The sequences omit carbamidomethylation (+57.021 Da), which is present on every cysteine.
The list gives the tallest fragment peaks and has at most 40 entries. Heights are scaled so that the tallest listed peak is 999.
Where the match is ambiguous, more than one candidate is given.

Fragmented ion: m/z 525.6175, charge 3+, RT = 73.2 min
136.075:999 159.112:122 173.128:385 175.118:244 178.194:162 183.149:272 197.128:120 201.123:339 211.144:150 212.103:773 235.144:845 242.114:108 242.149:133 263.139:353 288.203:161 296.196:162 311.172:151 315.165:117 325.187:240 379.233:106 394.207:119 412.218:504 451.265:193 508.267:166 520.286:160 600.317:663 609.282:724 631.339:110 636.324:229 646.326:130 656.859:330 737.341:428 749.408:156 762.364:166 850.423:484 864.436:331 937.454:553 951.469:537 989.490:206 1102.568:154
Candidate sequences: {"YVLPLNIDKADT[Formyl]GK": "35%"}
Labelled peaks: 762.364 is y7, 989.490 is y9 +NI, 1102.568 is y10 +L, 600.317 is y11^2 +P, 656.859 is y12^2 +L, 263.139 is b2 +YV, 315.165 is y3-H2O, 235.144 is a2, 325.187 is internal PLN, 136.075 is immonium Y

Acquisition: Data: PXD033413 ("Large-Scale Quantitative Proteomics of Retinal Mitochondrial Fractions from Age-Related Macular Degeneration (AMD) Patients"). This sample is of Homo sapiens origin. Sample details: material: retinal pigment epithelium, organelle-enriched fraction; clinical group: early AMD (Minnesota Grading System stage 2). Proteolysis was carried out with trypsin. The spectra were recorded on Orbitrap Fusion Lumos.